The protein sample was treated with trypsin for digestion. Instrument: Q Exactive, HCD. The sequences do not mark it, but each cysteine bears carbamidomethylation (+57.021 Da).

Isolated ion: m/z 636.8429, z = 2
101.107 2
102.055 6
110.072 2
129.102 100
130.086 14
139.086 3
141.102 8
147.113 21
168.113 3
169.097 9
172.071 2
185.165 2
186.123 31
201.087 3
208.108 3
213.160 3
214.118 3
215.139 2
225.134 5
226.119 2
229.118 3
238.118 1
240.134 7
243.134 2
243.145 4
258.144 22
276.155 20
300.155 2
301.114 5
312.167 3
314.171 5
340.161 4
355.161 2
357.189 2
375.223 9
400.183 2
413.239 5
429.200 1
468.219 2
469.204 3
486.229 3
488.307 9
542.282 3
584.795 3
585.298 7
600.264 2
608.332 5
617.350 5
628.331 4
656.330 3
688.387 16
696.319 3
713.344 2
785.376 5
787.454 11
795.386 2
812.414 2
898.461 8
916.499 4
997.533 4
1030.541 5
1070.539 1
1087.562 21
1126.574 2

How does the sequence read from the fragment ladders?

With a charge of 2+, the precursor at m/z 636.8429 amounts to 1271.671 Da as a neutral molecule.

y ladder (C-terminus first), start = water + proton (19.018):
y1 147.113: +128.095 = K
y2 276.155: +129.042 = E
y3 375.223: +99.068 = V
y4 488.307: +113.084 = L/I
y5 617.350: +129.043 = E
y6 688.387: +71.037 = A
y7 787.454: +99.067 = V
y8 916.499: +129.045 = E
y9 1030.541: +114.042 = N
y10 1087.562: +57.021 = G
Step from the last y ion to MH+: 185.12 = a gap that may be G + K (this step gives no order)

From a start of one proton (1.007), the b ions read from the N-terminal end:
b2 186.123: +185.116 = a gap that may be G + K (this step gives no order)
b3 243.145: +57.022 = G
b4 357.189: +114.044 = N
b5 486.229: +129.040 = E
b6 585.298: +99.069 = V
b7 656.330: +71.032 = A
b8 785.376: +129.046 = E
b9 898.461: +113.085 = L/I
b10 997.533: +99.072 = V
b11 1126.574: +129.041 = E
Final b -> MH+ less water: 128.09 = K

Together the steps give {185.116}GNEVAELVEK, with each open stretch written as its mass. L stands for leucine or isoleucine, which have the same mass.

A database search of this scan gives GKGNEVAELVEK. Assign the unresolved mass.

The gap of 185.116 is GK, calculated 185.116.
Calculated mass 1271.672 Da; observed 1271.671 Da.

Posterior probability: 99%
Ions assigned: 147.113 [y1], 276.155 [y2], 375.223 [y3], 488.307 [y4], 617.350 [y5], 688.387 [y6], 787.454 [y7], 916.499 [y8], 1030.541 [y9], 1087.562 [y10], 608.332 [y11++], 186.123 [b2], 243.145 [b3], 357.189 [b4], 486.229 [b5], 585.298 [b6], 656.330 [b7], 785.376 [b8], 898.461 [b9], 997.533 [b10], 1126.574 [b11], 129.102 [y1-H2O], 130.086 [y1-NH3], 258.144 [y2-H2O], 1070.539 [y10-NH3], 168.113 [b2-H2O], 169.097 [b2-NH3], 225.134 [b3-H2O], 226.119 [b3-NH3], 340.161 [b4-NH3], 468.219 [b5-H2O], 469.204 [b5-NH3], 628.331 [parent-NH3++], 172.071 [int. GN], 185.165 [int. LV-CO], 201.087 [int. AE], 213.160 [int. LV], 215.139 [int. EL-CO], 229.118 [int. EV], 243.134 [int. EL], 300.155 [int. EVA], 301.114 [int. GNE], 314.171 [int. AEL], 400.183 [int. GNEV], 413.239 [int. VAEL], 429.200 [int. EVAE], 101.107 [imm(K)], 102.055 [imm(E)]